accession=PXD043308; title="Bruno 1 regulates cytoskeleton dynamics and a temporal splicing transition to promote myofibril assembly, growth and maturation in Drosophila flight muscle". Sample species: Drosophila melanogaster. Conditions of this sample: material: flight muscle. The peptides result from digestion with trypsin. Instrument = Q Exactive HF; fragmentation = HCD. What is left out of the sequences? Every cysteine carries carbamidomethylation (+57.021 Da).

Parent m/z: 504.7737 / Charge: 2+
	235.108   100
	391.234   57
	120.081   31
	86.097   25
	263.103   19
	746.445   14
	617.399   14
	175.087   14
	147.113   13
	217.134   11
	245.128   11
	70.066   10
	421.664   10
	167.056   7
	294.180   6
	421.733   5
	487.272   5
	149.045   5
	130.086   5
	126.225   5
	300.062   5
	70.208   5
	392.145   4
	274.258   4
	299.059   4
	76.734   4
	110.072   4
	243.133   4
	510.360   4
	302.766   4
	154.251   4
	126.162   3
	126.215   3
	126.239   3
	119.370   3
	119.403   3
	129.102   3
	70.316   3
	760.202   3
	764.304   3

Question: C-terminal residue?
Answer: Lysine (K)

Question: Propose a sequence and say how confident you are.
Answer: DFELLPFK (confidence 0.99)

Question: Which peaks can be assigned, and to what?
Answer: 147.11: y1 +K, 294.18: y2 +F, 391.23: y3 +P, 617.40: y5 +LL, 746.45: y6 +E, 263.10: b2 +DF, 392.15: b3 +E, 129.10: y1-H2O, 130.09: y1-NH3, 235.11: a2, 217.13: int. PF-CO, 243.13: int. EL, 245.13: int. PF, 70.07: immonium P, 86.10: immonium L/I, 120.08: immonium F